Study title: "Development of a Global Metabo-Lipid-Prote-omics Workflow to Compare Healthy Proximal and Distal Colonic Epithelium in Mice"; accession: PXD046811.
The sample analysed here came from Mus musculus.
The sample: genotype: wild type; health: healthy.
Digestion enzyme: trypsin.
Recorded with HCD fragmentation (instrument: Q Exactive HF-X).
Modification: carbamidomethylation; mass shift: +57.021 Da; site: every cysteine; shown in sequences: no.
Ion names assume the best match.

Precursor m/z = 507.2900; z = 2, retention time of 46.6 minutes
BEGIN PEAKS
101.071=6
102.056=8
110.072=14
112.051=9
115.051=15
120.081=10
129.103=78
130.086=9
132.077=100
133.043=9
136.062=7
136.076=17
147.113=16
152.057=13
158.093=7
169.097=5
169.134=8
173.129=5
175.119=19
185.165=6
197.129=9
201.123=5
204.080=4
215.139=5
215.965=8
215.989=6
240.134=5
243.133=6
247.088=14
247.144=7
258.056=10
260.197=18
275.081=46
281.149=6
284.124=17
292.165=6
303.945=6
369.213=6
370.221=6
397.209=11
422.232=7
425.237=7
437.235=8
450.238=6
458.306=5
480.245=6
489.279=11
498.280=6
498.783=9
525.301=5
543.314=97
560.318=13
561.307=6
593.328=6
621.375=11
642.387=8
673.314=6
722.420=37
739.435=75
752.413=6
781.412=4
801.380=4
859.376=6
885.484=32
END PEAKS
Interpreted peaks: y1 = 175.12; y4 = 458.31; y5 = 621.38; y6 = 722.42; y7 = 885.48; b2 = 292.17; y1-NH3 = 158.09; p-NH3^2 = 498.78; imm(Y) = 136.08
Leading candidate: KYTYALVR - 0.90
Chemical formula: C48H76N12O12; Calculated mass: 1012.5706 Da; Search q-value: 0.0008; Source protein: UBX domain-containing protein 6 (Ubxn6, Q99PL6); Protein's organism: Mus musculus; Order taken from the database: A5-V7